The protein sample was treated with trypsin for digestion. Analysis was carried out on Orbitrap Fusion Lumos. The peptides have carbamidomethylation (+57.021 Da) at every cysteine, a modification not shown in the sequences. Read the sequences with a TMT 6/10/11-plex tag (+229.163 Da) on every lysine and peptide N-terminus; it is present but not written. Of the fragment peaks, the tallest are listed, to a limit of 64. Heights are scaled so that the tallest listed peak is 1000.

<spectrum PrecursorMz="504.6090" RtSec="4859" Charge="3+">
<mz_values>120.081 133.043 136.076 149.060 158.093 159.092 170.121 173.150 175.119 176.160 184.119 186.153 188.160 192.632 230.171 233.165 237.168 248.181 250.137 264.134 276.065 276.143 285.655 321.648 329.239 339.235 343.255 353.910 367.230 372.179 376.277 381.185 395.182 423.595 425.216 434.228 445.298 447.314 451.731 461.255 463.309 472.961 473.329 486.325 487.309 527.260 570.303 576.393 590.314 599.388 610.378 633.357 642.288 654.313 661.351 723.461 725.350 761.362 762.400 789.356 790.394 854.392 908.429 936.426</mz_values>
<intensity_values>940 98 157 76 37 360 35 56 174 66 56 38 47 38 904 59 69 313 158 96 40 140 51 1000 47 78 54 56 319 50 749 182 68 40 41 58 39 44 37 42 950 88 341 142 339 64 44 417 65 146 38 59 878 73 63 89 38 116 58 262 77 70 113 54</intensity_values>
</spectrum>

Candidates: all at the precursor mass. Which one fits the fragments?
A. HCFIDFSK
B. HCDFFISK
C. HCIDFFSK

B (HCDFFISK). Matches among the b and y ions: 8 for A, 13 for B and 8 for C.

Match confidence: secure, 99%
Peak annotations:
* 376.28 = y1 +K
* 463.31 = y2 +S
* 576.39 = y3 +I
* 723.46 = y4 +F
* 367.23 = b1 +H
* 184.12 = b1^2+
* 527.26 = b2 +C
* 264.13 = b2^2+
* 642.29 = b3 +D
* 321.65 = b3^2+
* 789.36 = b4 +F
* 395.18 = b4^2+
* 936.43 = b5 +F
* 445.30 = y2-18
* 339.24 = a1
* 761.36 = a4
* 908.43 = a5
* 276.07 = internal CD
* 120.08 = F immonium
* 133.04 = C(cam) immonium
* 230.17 = cleaved tag